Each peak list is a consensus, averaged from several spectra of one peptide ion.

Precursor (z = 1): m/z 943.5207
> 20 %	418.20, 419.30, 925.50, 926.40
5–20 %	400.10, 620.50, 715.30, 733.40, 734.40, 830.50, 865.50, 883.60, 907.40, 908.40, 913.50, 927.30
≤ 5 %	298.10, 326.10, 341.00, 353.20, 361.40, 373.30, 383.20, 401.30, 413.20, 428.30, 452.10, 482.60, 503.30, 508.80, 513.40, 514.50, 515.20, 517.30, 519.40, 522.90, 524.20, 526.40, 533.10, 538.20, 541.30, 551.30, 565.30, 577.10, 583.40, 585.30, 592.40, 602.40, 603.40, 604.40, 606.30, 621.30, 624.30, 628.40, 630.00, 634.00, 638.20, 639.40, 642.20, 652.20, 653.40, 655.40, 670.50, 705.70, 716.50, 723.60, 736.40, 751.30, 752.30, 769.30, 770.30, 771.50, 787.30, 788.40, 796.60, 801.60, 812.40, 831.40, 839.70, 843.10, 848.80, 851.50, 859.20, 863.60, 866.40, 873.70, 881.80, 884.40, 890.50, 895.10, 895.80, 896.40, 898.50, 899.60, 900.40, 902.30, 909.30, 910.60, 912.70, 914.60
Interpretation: IPLSDGSVR
Match confidence: firm
Other possibilities: none
Molecular formula: C40H70N12O14 | Cleavages seen: 3 of 8 | Stretches of unproven order: L3-D5, G6-R9
Peak identities: {"y4+": 418.20, "y7+": 733.40, "y8+": 830.50, "p-H2O+": 925.50, "y4+ iso1": 419.30, "y7+ iso1": 734.40, "y8+ iso1": 831.40}

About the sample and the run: The biological material was derived from Escherichia coli. Ion dissociation was performed by CID. MS2 resolution: low (0.5 m/z tolerance).